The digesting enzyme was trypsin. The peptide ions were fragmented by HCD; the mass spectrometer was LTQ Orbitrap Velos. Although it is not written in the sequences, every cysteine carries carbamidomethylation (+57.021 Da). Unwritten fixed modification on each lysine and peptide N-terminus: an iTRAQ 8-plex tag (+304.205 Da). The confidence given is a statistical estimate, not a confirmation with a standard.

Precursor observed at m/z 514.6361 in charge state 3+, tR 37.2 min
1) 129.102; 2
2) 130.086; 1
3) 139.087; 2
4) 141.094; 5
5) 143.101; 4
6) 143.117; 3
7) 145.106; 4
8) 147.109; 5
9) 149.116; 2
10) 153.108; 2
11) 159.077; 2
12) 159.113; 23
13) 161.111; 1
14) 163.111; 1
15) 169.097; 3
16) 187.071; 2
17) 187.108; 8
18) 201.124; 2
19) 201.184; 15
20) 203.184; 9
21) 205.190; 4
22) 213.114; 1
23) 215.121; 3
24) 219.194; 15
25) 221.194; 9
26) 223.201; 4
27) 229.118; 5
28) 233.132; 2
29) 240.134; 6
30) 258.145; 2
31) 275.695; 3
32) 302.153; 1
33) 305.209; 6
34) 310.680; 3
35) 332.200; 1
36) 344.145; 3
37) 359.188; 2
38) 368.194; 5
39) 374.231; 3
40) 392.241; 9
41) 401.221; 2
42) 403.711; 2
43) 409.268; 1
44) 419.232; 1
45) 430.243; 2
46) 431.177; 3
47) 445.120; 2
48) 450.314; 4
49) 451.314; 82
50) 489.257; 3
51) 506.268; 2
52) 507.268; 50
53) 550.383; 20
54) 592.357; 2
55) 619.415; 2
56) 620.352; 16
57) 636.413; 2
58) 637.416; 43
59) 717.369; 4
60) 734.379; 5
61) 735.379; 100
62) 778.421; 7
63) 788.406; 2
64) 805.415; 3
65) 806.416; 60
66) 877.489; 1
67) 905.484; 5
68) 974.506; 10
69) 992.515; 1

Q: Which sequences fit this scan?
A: SDLDAVSVK (0.99)

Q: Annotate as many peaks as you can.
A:
internal DA-CO: 159.077
internal VS-CO: 159.113
internal VS-H2O: 169.097
internal DA: 187.071
internal VS: 187.108
internal DL-CO: 201.124
internal DL: 229.118
internal AVS-H2O: 240.134
internal AVS: 258.145
y2++: 275.695
tag ion: 305.209
internal DLD: 344.145
b1: 392.241
y1: 451.314
b2-H2O: 489.257
b2: 507.268
y2: 550.383
a3: 592.357
b3: 620.352
y3: 637.416
b4-H2O: 717.369
b4: 735.379
a5: 778.421
b5-H2O: 788.406
b5: 806.416
a6: 877.489
b6: 905.484
b7-H2O: 974.506
b7: 992.515

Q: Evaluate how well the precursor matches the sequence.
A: From the calculated m/z, 514.6380, an error of -3.7 ppm follows.

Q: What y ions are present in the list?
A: y1, y2 and y3.

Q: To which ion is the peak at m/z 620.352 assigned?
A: mz=620.352; ion=b3; description=the first 3 residues (SDL), charge 1+